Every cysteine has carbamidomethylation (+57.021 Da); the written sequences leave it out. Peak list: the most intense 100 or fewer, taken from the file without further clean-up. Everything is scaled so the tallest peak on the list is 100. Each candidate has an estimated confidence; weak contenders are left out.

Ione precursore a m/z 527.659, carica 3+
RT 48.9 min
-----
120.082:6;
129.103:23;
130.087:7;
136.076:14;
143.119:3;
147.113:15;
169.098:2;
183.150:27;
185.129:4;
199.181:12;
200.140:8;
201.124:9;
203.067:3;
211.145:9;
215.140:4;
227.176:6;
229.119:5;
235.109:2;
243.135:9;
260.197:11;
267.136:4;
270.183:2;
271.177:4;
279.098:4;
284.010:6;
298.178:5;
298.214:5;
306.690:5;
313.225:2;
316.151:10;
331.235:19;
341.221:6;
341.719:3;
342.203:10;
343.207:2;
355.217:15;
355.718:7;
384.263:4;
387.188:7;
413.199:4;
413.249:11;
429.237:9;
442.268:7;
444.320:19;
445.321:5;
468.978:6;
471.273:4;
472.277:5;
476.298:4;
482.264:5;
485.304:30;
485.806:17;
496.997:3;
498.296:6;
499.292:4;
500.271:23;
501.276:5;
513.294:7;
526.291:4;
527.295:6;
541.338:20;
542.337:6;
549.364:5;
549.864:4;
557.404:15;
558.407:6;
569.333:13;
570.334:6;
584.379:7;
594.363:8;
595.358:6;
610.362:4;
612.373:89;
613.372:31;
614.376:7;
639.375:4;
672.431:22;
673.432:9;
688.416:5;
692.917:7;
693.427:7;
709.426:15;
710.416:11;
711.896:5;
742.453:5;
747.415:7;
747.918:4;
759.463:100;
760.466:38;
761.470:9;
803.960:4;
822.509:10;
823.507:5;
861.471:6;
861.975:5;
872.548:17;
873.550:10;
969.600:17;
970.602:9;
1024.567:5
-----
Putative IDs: {"AKLEVAPISDIIAIK": "99%"}
Modifications: none
Chemical formula: C73H129N17O21
Calculated monoisotopic mass: 1579.9549 Da
Protein match: Electron transfer flavoprotein subunit alpha, mitochondrial (ETFA, P13804)
Ions assigned: y1-H2O at 129.103 | y1-NH3 at 130.087 | y1 at 147.113 | internal-AP at 169.098 | internal-PI-CO at 183.150 | internal-IA at 185.129 | internal-II-CO at 199.181 | b2 at 200.140 | internal-IS at 201.124 | internal-SD at 203.067 | internal-PI at 211.145 | internal-LE-CO at 215.140 | internal-II at 227.176 | internal-EV at 229.119 | internal-LE at 243.135 | y2 at 260.197 | b6-NH3^2 at 298.178 | internal-IIA at 298.214 | b6^2 at 306.690 | b3 at 313.225 | internal-ISD at 316.151 | y3 at 331.235 | internal-LEV at 342.203 | internal-LEV 13C at 343.207 | b7^2 at 355.217 | b7^2 13C at 355.718 | internal-ISDI at 429.237 | b4 at 442.268 | y4 at 444.320 | y4 13C at 445.321 | y9-H2O^2 at 476.298 | y9^2 at 485.304 | y9^2 13C at 485.806 | internal-PISDI at 526.291 | b5 at 541.338 | b5 13C at 542.337 | y5 at 557.404 | y5 13C at 558.407 | b11^2 at 569.333 | a6 at 584.379 | b6-H2O at 594.363 | b6 at 612.373 | b6 13C at 613.372 | b6 13C2 at 614.376 | internal-PISDII at 639.375 | y6 at 672.431 | y6 13C at 673.432 | b7 at 709.426 | y7 at 759.463 | y7 13C at 760.466 | y7 13C2 at 761.470 | b8 at 822.509 | b8 13C at 823.507 | y8 at 872.548 | y8 13C at 873.550 | y9 at 969.600 | y9 13C at 970.602 | b10 at 1024.567

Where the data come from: The sample is from Homo sapiens. MS/MS fragmentation: HCD.